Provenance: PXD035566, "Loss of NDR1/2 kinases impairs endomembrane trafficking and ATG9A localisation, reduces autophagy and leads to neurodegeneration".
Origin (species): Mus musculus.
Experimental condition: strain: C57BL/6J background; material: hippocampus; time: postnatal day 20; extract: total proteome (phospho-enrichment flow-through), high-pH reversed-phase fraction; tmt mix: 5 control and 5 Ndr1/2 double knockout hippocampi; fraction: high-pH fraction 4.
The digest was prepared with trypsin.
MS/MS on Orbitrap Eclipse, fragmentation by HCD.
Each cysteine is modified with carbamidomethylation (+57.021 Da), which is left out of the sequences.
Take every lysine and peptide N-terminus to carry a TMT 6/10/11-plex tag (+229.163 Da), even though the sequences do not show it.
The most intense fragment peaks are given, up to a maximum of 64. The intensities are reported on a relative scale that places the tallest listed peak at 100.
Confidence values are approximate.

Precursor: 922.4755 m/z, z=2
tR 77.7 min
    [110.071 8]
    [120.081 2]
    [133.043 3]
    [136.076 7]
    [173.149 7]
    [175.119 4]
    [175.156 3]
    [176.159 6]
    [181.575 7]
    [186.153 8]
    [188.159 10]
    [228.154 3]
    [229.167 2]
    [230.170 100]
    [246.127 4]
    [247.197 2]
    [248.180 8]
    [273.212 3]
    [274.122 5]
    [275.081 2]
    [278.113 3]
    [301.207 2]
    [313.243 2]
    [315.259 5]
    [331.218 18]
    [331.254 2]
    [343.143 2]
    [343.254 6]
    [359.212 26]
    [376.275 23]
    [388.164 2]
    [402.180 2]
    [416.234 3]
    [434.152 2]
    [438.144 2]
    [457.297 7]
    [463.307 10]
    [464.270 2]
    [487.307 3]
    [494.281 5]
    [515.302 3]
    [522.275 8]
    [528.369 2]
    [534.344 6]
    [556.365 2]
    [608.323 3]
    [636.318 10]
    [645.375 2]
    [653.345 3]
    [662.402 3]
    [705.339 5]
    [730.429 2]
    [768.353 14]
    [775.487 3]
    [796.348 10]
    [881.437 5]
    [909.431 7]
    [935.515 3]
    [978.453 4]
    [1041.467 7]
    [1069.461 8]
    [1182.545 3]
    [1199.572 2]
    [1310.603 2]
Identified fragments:
m/z 376.275: y1+ +K
m/z 463.307: y2+ +S
m/z 534.344: y3+ +A
m/z 662.402: y4+ +Q
m/z 775.487: y5+ +L
m/z 935.515: y6+ +C
m/z 359.212: b1+ +E
m/z 522.275: b2+ +Y
m/z 636.318: b3+ +N
m/z 796.348: b4+ +C
m/z 909.431: b5+ +L
m/z 1069.461: b6+ +C
m/z 1182.545: b7+ +L
m/z 1310.603: b8+ +Q
m/z 645.375: y4-NH3+
m/z 331.218: a1+
m/z 494.281: a2+
m/z 608.323: a3+
m/z 768.353: a4+
m/z 881.437: a5+
m/z 1041.467: a6+
m/z 388.164: internal NCL
m/z 402.180: internal CLQ
m/z 434.152: internal CLC
m/z 438.144: internal YNC
m/z 133.043: Imm-C(cam)
m/z 136.076: Imm-Y
m/z 230.170: intact tag
Ranked matches: {"EYNCLCLQASK": "99%"}
Modifications: only the fixed ones | Chemical formula: C73[13C]8H132N18[15N]2O24S2 | Precursor error: -0.5 ppm | Bond coverage: 10 of 10 | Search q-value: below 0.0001 | Source protein: Nesprin-1 (Syne1, Q6ZWR6) | Residues: 3044-3054 | Species: Mus musculus | Residues the ladder does not order: none